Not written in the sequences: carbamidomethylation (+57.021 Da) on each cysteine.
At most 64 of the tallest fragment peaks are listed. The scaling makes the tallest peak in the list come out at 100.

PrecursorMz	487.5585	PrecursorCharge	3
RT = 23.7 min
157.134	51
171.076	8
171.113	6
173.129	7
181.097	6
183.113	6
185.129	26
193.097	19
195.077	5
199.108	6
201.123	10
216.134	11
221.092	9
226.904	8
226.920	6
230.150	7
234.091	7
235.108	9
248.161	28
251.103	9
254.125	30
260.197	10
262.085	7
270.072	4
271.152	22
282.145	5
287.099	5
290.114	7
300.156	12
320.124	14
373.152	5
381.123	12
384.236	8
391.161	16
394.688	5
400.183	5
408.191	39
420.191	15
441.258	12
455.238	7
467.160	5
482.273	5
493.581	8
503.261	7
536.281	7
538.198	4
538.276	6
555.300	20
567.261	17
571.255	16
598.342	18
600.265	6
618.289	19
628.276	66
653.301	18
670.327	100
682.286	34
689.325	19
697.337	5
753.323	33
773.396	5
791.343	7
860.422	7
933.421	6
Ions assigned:
y2	248.161
y3	408.191
y4	571.255
y5	628.276
y6	791.343
b2	271.152
b3	384.236
b4	441.258
b5	555.300
b6	670.327
y2-H2O	230.150
y3-NH3	391.161
b2-NH3	254.125
b5-NH3	538.276
b6-NH3	653.301
internal IG	171.113
internal YG-CO	193.097
internal YG	221.092
internal CT-CO	234.091
internal CT	262.085
internal GND	287.099
internal GYC	381.123
internal IGND	400.183
Plausible peptides:
#1 NRIGNDYGYCTK (near certain, 99%)
Mods: only the fixed ones; Calculated mass: 1459.6514 Da; Precursor mass error: +1.5 ppm; Explained intensity: 50%; Precursor neutral mass: 1459.654 Da; Order taken from the database: N1-R2, T11-K12

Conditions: Protein cleavage by trypsin. Instrument: Orbitrap Exploris 480 (fragmentation by HCD).